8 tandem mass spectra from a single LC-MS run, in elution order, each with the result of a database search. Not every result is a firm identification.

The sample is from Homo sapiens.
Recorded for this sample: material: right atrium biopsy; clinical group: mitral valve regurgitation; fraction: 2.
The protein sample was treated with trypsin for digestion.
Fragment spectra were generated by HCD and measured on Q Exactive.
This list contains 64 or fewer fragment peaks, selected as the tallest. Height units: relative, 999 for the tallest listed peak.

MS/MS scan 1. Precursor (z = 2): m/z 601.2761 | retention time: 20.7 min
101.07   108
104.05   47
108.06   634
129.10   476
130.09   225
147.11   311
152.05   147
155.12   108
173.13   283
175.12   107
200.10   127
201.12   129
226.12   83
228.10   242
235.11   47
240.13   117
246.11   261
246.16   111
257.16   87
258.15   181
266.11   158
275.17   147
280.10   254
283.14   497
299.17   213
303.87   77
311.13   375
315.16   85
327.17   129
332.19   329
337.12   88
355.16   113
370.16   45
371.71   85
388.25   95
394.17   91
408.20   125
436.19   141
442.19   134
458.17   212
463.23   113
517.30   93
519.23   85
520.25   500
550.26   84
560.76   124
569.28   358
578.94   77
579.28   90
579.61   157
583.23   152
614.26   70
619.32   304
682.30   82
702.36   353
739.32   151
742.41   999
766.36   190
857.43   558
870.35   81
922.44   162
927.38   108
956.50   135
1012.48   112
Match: no reliable match

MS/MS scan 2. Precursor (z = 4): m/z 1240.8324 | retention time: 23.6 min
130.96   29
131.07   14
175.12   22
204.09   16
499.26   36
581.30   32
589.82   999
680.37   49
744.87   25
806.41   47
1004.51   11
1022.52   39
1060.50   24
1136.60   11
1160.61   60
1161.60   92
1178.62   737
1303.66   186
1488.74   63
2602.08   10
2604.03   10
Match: none found

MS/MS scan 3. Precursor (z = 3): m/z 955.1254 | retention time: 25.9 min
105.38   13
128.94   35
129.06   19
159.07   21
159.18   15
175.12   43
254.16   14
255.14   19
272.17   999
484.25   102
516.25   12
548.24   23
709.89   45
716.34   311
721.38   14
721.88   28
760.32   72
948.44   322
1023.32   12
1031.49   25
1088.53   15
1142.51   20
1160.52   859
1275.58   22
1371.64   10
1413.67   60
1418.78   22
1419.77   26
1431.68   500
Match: no reliable match

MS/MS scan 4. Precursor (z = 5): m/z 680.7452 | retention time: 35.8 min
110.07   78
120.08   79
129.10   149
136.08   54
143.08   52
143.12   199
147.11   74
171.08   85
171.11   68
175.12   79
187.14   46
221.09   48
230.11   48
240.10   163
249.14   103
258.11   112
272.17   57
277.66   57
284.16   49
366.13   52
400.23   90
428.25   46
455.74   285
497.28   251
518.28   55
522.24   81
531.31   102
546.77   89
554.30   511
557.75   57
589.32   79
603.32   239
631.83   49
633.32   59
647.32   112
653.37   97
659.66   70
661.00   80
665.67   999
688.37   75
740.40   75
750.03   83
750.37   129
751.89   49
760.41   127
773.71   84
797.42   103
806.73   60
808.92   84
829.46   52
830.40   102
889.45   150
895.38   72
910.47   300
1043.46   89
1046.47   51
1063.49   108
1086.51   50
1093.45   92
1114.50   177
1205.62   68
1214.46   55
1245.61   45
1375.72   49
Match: unidentified

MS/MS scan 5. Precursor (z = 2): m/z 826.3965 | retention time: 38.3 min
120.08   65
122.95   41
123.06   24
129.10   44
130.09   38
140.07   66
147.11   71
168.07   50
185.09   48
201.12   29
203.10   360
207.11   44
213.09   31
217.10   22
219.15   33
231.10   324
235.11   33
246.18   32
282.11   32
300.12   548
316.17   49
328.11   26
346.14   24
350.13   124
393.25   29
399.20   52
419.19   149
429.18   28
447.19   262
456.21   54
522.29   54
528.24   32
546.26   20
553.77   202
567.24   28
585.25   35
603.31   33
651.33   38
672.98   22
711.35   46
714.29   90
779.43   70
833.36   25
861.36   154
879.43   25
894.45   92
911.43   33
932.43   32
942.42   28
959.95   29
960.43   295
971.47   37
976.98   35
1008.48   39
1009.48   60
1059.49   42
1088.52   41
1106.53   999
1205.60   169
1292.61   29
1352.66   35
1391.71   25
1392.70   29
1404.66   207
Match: unknown

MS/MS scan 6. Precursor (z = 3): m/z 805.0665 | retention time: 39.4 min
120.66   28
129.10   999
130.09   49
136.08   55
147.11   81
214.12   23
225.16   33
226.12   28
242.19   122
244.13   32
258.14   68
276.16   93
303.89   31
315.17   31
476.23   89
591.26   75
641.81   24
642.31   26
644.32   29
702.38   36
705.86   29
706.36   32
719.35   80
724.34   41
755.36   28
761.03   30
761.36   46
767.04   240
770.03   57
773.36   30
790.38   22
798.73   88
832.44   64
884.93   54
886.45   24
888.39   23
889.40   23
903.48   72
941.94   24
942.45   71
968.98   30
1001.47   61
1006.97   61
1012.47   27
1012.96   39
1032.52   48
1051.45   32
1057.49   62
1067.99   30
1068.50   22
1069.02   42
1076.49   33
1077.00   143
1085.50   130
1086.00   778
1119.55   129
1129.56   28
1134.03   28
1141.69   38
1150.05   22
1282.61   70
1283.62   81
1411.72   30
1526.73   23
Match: none found

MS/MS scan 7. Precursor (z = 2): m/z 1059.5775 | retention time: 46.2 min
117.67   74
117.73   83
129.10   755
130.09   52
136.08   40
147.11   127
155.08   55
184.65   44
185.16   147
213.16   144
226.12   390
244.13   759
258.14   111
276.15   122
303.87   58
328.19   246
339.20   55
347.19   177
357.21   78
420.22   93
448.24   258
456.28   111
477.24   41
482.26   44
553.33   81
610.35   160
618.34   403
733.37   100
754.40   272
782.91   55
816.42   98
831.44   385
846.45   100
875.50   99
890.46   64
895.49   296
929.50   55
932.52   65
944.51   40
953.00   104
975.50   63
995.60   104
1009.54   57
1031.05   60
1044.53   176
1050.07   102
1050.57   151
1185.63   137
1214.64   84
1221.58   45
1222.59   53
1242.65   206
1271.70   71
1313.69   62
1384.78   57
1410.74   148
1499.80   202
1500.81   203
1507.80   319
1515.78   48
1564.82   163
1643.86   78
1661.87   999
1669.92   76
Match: no peptide assigned

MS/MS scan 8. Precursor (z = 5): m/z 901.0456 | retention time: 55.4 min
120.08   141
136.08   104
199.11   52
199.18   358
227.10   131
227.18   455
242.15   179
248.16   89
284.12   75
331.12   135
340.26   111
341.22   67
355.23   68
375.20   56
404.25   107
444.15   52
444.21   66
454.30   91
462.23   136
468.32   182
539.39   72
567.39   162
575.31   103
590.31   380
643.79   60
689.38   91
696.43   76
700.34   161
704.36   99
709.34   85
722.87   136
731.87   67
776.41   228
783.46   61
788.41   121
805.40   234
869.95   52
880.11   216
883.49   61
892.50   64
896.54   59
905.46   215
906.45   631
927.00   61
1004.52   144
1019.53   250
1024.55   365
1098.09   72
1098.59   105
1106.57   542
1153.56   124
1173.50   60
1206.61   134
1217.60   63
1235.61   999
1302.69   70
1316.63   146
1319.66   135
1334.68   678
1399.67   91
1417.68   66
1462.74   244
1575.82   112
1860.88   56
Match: no peptide assigned
A peptide near this m/z would explain some peaks: LLLQVESLTTELSAER [z=2] - b2 227.18, b3 340.26, y3 375.20, y4 462.23, b4 468.32, b5 567.39, y5 575.31, b6 696.43, y6 704.36, b7 783.46, y7 805.40, b8 896.54, y8 906.45, y9 1019.53, y10 1106.57, y11 1235.61, y12 1334.68, y13 1462.74, y14 1575.82